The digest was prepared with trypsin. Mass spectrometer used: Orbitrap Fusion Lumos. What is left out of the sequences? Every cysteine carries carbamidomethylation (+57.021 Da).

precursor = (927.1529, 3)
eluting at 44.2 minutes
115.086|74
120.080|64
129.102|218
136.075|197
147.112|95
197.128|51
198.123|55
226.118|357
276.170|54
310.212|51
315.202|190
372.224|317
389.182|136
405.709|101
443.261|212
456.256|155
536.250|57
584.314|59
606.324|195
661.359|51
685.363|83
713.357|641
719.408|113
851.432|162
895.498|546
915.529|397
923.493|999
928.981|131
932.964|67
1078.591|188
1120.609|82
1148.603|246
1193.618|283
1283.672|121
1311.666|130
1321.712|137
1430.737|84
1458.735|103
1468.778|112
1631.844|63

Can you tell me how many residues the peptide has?
Residue count: 25.

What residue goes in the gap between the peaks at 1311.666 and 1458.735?
The gap equals 147.069 and corresponds to phenylalanine (F), which has a residue mass of 147.068.

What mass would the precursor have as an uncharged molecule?
It is 2778.437 Da, since (m/z − 1.00728) × 3 gives that value.

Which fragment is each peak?
147.11 -> y1 +K | 315.20 -> y3 +PA | 372.22 -> y4 +G | 443.26 -> y5 +A | 606.32 -> y6 +Y | 719.41 -> y7 +L | 915.53 -> y9 +PV | 1078.59 -> y10 +Y | 1193.62 -> y11 +D | 1321.71 -> y12 +K | 661.36 -> y12++ | 1468.78 -> y13 +F | 1631.84 -> y14 +Y | 928.98 -> y16++ +PQ | 456.26 -> b4 | 584.31 -> b6 +AG | 713.36 -> b7 +E | 405.71 -> b8++ +P | 923.49 -> b9 +L | 1148.60 -> b11 +PQ | 1311.67 -> b12 +Y | 1458.74 -> b13 +F | 851.43 -> b15++ +KD | 932.96 -> b16++ +Y | 129.10 -> y1-H2O | 685.36 -> a7 | 895.50 -> a9 | 1120.61 -> a11 | 1283.67 -> a12 | 1430.74 -> a13 | 197.13 -> int(PV) | 198.12 -> int(PQ-CO) | 226.12 -> int(PQ) | 276.17 -> int(FK) | 310.21 -> int(PVL) | 389.18 -> int(PQY) | 536.25 -> int(PQYF) | 120.08 -> imm. F | 136.08 -> imm. Y

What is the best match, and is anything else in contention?
ARLDAGEPLPQYFKDYPVLYAGPAK (high)